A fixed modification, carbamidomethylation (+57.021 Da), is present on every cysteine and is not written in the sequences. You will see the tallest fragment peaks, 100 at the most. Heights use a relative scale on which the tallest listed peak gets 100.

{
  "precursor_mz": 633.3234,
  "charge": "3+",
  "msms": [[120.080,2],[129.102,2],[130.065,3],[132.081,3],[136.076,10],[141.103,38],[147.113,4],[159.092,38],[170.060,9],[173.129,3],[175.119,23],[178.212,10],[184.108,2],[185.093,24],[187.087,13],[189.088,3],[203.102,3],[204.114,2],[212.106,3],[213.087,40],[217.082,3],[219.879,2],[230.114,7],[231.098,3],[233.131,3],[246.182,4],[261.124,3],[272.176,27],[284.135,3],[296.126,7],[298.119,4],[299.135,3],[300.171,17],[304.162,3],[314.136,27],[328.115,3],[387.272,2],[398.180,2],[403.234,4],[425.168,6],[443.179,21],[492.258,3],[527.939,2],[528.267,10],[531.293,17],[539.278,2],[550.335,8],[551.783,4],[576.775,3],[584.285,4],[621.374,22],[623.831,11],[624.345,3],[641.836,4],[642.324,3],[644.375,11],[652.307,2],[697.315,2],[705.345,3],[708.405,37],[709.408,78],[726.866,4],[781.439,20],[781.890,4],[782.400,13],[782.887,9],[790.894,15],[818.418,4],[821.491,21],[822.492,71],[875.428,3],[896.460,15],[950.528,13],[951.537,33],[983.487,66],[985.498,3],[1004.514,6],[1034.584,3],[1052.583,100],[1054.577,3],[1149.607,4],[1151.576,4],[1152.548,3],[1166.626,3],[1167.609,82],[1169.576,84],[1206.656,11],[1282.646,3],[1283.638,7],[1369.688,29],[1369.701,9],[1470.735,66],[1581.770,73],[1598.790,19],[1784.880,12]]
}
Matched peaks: 175.12 (y1), 304.16 (y2), 403.23 (y3), 531.29 (y4), 644.38 (y5), 781.44 (y6), 896.46 (y7), 983.49 (y8), 492.26 (y8^2), 1169.58 (y9), 1282.65 (y10), 641.84 (y10^2), 1369.69 (y11), 1470.74 (y12), 1598.79 (y13), 1784.88 (y14), 300.17 (b2), 1151.58 (y9-H2O), 1152.55 (y9-NH3), 576.78 (y9-NH3^2), 726.87 (y12-H2O^2), 1581.77 (y13-NH3), 790.89 (y13-H2O^2), 272.18 (a2), 159.09 (imm(W))
First choice: IWQTSLWSN[+0.9840]HIQVER [firm, 99%]
Modifications: deamidation on N9
Monoisotopic mass: 1896.9482 Da
Precursor mass error: +0.1 ppm
Matched intensity: 39%
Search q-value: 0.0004

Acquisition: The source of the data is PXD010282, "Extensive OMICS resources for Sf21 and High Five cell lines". Species listed for the study: Spodoptera frugiperda and Trichoplusia ni. Recorded for this sample: strain: High Five; material: cells; extract: tryptic peptides, high pH reversed-phase prefractionated; method: MaxQuant Andromeda peak list, HCD FTMS. The protein sample was treated with trypsin for digestion. Fragments with a clear isotope pattern were recalculated as singly charged ions.